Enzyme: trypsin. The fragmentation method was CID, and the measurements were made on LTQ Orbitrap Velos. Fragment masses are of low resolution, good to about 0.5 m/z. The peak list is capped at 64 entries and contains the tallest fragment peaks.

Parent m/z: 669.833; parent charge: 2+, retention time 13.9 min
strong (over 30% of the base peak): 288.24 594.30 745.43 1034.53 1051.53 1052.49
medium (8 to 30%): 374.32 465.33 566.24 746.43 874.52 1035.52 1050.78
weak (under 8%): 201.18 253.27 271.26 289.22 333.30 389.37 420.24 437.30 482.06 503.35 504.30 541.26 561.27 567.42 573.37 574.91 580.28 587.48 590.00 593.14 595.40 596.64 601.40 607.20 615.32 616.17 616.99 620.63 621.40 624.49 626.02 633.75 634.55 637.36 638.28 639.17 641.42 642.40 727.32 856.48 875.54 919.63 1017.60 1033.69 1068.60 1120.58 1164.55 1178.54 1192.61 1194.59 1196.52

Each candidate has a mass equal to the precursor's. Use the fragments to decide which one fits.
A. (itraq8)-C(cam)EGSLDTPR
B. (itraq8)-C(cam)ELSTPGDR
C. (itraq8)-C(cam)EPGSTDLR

Answer: C
Looking at matched b and y ions, we get 7 for A, 6 for B and 9 for C.

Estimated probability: 98%
Interpreted peaks: 271.26: y2-NH3 | 288.24: y2 | 437.30: a1 | 465.33: b1 | 566.24: a2 | 573.37: y5-H2O | 594.30: b2 | 595.40: b2 13C | 727.32: y7-H2O | 745.43: y7 | 746.43: y7 13C | 856.48: y8-H2O | 874.52: y8 | 875.54: y8 13C | 1051.53: b7 | 1052.49: b7 13C | 1164.55: b8